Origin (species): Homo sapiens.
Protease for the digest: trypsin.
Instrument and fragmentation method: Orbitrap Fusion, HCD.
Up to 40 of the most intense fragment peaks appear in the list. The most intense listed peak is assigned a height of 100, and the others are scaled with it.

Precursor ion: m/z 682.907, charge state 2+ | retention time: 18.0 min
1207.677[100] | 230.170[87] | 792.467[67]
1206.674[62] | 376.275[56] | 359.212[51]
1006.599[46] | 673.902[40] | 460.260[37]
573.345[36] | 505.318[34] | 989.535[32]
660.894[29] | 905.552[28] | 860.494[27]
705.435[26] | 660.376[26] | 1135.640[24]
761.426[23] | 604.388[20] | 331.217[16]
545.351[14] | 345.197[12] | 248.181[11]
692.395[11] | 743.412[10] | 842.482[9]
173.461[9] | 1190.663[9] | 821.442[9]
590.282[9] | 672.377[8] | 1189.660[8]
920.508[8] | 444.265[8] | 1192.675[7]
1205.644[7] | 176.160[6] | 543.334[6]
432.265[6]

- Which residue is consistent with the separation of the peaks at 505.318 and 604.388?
  It works out to 99.070, which fits valine (V) (residue mass 99.068).

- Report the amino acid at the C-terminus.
  Lysine, K.

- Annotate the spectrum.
  y1 +K[+229.1629] 376.275
y2 +E 505.318
y3 +V 604.388
y4 +T 705.435
y5 +S 792.467
y6 +I 905.552
y7 +T 1006.599
b1 +[+229.1629]-E 359.212
b2 +T 460.260
b3 +I 573.345
b4 +S 660.376
b5 +T 761.426
b6 +V 860.494
b7 +E 989.535
b5-H2O 743.412
b6-H2O 842.482
a1 331.217
a2 432.265
a3 545.351
precursor-H2O++ 673.902
whole tag 230.170

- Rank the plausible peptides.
  [+229.1629]-ETISTVEK[+229.1629]
Confidence: secure

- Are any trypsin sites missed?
  Zero missed sites.